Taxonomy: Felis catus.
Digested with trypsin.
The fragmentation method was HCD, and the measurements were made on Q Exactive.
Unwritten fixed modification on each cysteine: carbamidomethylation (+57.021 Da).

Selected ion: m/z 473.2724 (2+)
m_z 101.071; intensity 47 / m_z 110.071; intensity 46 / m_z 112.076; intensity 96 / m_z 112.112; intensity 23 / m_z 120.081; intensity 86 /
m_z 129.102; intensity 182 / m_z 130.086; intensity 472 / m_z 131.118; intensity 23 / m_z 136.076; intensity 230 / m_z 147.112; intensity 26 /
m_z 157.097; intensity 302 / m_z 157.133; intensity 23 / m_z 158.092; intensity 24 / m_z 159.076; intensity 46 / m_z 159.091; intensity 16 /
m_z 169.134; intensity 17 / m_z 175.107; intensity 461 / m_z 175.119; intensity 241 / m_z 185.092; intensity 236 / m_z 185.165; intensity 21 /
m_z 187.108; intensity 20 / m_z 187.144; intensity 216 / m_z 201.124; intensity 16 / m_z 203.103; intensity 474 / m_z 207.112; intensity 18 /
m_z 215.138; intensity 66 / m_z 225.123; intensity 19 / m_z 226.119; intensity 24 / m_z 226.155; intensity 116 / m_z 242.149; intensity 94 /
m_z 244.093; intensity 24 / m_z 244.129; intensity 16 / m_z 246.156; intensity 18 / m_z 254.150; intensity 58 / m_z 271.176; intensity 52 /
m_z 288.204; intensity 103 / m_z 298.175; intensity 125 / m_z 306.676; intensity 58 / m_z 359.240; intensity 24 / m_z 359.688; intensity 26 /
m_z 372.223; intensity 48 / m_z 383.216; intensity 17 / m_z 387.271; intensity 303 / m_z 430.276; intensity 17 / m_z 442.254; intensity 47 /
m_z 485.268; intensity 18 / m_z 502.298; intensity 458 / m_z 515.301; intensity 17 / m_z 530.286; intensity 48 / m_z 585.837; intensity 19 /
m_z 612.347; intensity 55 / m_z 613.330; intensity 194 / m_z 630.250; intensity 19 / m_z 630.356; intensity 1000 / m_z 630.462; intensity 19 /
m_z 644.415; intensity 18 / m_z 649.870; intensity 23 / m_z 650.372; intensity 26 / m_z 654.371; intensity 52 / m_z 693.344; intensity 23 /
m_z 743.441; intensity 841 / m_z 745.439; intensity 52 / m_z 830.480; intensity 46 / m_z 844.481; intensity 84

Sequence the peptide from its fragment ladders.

Since the precursor at m/z 473.2724 has charge 2+, its neutral mass is 944.530 Da.

y ladder, read from the C-terminal end, beginning with water plus a proton (19.018):
y1 175.119: +156.101 = R
y2 288.204: +113.085 = L/I
y3 387.271: +99.067 = V
y4 502.298: +115.027 = D
y5 630.356: +128.058 = Q
y6 743.441: +113.085 = L/I
y7 844.481: +101.040 = T
Delta (MH+ - last y): 101.06 = T

Peptide: TTIQDVLR | calculated mass: 944.529 Da. Note that the steps do not separate L from I.

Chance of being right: 0.99
Marked peaks: y1 = 175.119, y2 = 288.204, y3 = 387.271, y4 = 502.298, y5 = 630.356, y6 = 743.441, y6++ = 372.223, y7 = 844.481, b2 = 203.103, y1-NH3 = 158.092, y2-NH3 = 271.176, y4-NH3 = 485.268, y5-H2O = 612.347, y5-NH3 = 613.330, y5-H2O++ = 306.676, b2-H2O = 185.092, b3-H2O = 298.175, a2 = 175.107, int. TI-CO = 187.144, int. TI = 215.138, int. IQ = 242.149, int. QD = 244.093, immonium Q = 101.071